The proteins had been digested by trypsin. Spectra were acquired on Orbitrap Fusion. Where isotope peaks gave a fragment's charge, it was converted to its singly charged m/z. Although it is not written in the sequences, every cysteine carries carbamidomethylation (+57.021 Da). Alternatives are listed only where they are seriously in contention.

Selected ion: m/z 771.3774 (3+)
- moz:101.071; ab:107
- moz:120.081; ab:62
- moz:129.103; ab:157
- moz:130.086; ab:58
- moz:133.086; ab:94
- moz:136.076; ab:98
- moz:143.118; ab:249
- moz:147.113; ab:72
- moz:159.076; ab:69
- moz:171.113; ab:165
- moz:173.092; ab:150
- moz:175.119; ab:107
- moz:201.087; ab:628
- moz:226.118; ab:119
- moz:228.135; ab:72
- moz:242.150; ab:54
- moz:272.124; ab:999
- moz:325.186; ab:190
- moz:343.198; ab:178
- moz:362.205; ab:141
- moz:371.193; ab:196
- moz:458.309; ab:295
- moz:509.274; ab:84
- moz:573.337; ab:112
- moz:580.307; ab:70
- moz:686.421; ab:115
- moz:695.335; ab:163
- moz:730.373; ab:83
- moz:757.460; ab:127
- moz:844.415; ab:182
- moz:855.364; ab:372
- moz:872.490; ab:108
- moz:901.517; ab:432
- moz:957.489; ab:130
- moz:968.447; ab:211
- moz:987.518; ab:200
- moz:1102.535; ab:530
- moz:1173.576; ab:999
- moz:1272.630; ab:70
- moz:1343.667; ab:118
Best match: KDGNTTLNLTSAQLCDAFSGAK
Estimated probability: 0.90
Molecular formula: C96H158N28O36S
Error: -0.5 ppm
Matched intensity: 26%
Cleavages seen: 10 of 21
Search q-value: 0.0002
Neutral mass: 2311.110 Da
Stretches of unproven order: K1-L7, T10-Q13, S19-A21
Matched peaks:
m/z 101.071: immonium Q
m/z 120.081: immonium F
m/z 129.103: y1-18
m/z 130.086: y1-17
m/z 147.113: y1
m/z 173.092: y4-17(2+)
m/z 226.118: b2-18
m/z 362.205: y4
m/z 509.274: y5
m/z 580.307: y6
m/z 695.335: y7
m/z 730.373: b7
m/z 844.415: b8
m/z 855.364: y8
m/z 957.489: b9
m/z 968.447: y9